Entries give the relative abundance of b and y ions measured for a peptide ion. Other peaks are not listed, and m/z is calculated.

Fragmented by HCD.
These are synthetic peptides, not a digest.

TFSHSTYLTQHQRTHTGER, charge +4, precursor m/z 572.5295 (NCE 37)
175.1190 -> I=539 "y1";
249.1234 -> I=230 "b2";
361.1830 -> I=120 "y3";
374.5235 -> I=160 "y9+++";
417.2097 -> I=200 "y10+++";
428.7228 -> I=120 "y7++";
450.8922 -> I=100 "y11+++";
462.2307 -> I=170 "y4";
473.2143 -> I=110 "b4";
492.7521 -> I=609 "y8++";
561.2816 -> I=789 "y9++";
599.2896 -> I=240 "y5";
605.6346 -> I=80 "y15+++";
625.3109 -> I=579 "y10++";
651.3209 -> I=140 "y16+++";
675.8347 -> I=999 "y11++";
680.3316 -> I=130 "y17+++";
700.3373 -> I=230 "y6";
732.3767 -> I=539 "y12++";
813.9084 -> I=480 "y13++";
824.3574 -> I=190 "b7";
864.4323 -> I=519 "y14++";
907.9482 -> I=759 "y15++";
913.4401 -> I=130 "b15++";
937.4414 -> I=100 "b8"

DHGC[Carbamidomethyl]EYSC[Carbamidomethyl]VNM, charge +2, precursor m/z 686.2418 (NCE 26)
150.0583 -> I=300 "y1";
253.0931 -> I=90 "b2";
264.1013 -> I=999 "y2";
363.1697 -> I=130 "y3";
381.6292 -> I=130 "b6++";
425.1452 -> I=90 "b7++";
470.1452 -> I=70 "b4";
505.1606 -> I=130 "b8++";
523.2003 -> I=60 "y4";
554.6948 -> I=80 "b9++";
599.1879 -> I=230 "b5";
611.7162 -> I=80 "b10++";
762.2512 -> I=500 "b6";
773.2957 -> I=30 "y6";
849.2832 -> I=320 "b7";
1009.3138 -> I=669 "b8";
1108.3822 -> I=729 "b9";
1222.4252 -> I=140 "b10"

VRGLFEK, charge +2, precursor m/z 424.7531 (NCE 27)
147.1128 -> I=490 "y1";
256.1768 -> I=50 "b2";
276.1554 -> I=100 "y2";
313.1983 -> I=20 "b3";
351.7003 -> I=10 "b6++";
375.2189 -> I=20 "y6++";
423.2238 -> I=50 "y3";
426.2823 -> I=210 "b4";
573.3508 -> I=629 "b5";
593.3293 -> I=80 "y5";
702.3933 -> I=999 "b6";
749.4304 -> I=20 "y6"

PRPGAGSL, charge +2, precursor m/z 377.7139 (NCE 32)
132.1019 -> I=869 "y1";
204.6213 -> I=20 "b4++";
219.1339 -> I=360 "y2";
240.1399 -> I=100 "b5++";
254.1611 -> I=989 "b2";
268.6506 -> I=150 "b6++";
276.1554 -> I=20 "y3";
312.1666 -> I=100 "b7++";
329.1876 -> I=20 "y7++";
408.2354 -> I=110 "b4";
479.2725 -> I=280 "b5";
501.2667 -> I=170 "y6";
536.2939 -> I=999 "b6";
623.3260 -> I=490 "b7";
657.3679 -> I=120 "y7"

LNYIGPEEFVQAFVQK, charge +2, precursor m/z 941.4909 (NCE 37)
147.1128 -> I=20 "y1";
228.1343 -> I=999 "b2";
275.1714 -> I=70 "y2";
374.2398 -> I=70 "y3";
391.1976 -> I=310 "b3";
521.3082 -> I=90 "y4";
592.3453 -> I=100 "y5";
720.4039 -> I=90 "y6";
819.4723 -> I=60 "y7";
966.5407 -> I=50 "y8";
1095.5834 -> I=40 "y9";
1224.6259 -> I=20 "y10";
1321.6787 -> I=50 "y11";
1378.7002 -> I=100 "y12";
1491.7842 -> I=20 "y13"